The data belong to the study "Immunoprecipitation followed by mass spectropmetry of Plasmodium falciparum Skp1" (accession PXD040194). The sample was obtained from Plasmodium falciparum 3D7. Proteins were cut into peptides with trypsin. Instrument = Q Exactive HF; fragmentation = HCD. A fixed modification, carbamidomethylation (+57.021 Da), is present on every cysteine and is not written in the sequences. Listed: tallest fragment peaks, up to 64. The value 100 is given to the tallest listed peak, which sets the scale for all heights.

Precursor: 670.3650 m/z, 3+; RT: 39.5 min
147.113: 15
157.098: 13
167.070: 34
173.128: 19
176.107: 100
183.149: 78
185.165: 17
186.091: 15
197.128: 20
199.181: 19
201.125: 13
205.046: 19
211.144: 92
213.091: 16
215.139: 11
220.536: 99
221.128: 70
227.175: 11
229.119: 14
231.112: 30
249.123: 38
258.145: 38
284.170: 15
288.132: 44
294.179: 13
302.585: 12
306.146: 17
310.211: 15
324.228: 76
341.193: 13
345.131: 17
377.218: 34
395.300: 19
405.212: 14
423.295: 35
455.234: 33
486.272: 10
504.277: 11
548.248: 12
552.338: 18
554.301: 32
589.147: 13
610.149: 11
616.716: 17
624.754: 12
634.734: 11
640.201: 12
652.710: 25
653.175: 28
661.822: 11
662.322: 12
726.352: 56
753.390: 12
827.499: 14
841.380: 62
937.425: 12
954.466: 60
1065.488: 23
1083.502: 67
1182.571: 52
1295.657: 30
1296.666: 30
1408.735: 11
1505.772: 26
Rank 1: FTGVVPILVELDGDVNGHK
Estimated confidence: near certain
Modifications: none
Elemental formula: C91H145N23O28
Monoisotopic mass: 2008.0629 Da
Intensity explained: 70%
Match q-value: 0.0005
Protein match: Green fluorescent protein (GFP, P42212)
Position in protein: 8-26
Taxon: Aequorea victoria
Precursor neutral mass: 2008.073 Da
Peptide ends: one end was not made by the enzyme
Order taken from the database: F1-T2, G13-D14
Labelled peaks: {"147.113": "y1", "284.170": "y2", "341.193": "y3", "455.234": "y4", "554.301": "y5", "726.352": "y7", "841.380": "y8", "954.466": "y9", "1083.502": "y10", "1182.571": "y11", "1295.657": "y12", "1408.735": "y13", "1505.772": "y14", "753.390": "y14++", "249.123": "b2", "306.146": "b3", "405.212": "b4", "504.277": "b5", "827.499": "b8", "937.425": "y9-NH3", "1065.488": "y10-H2O", "231.112": "b2-H2O", "288.132": "b3-H2O", "486.272": "b5-H2O", "221.128": "a2", "377.218": "a4", "157.098": "GV internal", "183.149": "PI-CO internal", "197.128": "VP internal", "199.181": "IL-CO internal", "201.125": "VE-CO internal", "211.144": "PI internal", "227.175": "IL internal", "229.119": "VE internal", "258.145": "TGV internal", "310.211": "VPI internal", "324.228": "PIL internal", "423.295": "VPIL internal", "552.338": "PILVE internal", "1296.666": "y12 13C"}